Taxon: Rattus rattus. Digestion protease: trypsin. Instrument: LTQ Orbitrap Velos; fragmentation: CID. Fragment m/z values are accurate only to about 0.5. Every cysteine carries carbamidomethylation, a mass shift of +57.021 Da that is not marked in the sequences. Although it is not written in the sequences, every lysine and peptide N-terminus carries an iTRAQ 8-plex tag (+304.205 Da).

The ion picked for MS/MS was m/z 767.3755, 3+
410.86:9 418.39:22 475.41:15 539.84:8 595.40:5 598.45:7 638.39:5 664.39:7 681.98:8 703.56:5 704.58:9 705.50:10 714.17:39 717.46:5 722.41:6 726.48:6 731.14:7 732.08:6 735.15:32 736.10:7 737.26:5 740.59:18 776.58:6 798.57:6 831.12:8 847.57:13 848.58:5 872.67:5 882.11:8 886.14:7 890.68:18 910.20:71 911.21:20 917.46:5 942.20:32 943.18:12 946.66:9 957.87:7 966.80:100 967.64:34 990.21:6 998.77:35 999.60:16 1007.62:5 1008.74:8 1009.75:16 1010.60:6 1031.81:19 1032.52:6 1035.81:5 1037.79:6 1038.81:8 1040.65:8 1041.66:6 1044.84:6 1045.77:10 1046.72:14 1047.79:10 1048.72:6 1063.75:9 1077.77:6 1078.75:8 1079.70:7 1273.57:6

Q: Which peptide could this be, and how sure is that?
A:
1. LGTEAAVM[Oxidation]EEERCTVER	0.99

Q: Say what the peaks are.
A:
410.86	y6(2+)
418.39	b1
475.41	b2
539.84	y8(2+)
664.39	y5
705.50	b4
776.58	b5
798.57	y13(2+)
847.57	b6
848.58	b6 isotope
942.20	y16(2+)
946.66	b7
998.77	b15(2+)
1063.75	b16(2+)

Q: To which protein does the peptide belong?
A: JmjC domain-containing protein 8 (Jmjd8, Q6AY40, Rattus norvegicus), residues 36 to 52; number of other genes with the same peptide: 1.

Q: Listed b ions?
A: b1, b2, b4, b5, b6, b7, b15 and b16.

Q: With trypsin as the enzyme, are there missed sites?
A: Missed after R12; count 1.